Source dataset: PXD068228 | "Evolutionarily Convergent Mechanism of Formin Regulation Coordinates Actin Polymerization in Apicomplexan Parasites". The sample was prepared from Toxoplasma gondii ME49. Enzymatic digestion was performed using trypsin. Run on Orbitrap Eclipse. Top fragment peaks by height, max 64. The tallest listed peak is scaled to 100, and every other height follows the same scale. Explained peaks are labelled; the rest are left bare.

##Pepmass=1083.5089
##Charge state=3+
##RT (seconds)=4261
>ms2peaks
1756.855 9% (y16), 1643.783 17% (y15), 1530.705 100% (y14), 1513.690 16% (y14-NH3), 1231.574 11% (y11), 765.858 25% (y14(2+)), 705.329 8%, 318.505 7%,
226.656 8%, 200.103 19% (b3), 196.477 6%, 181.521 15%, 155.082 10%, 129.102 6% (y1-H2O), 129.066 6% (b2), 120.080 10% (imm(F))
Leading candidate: GAAAGETTEAGDGVSAFLLPSDEKENQEAANAK (possible, 60%)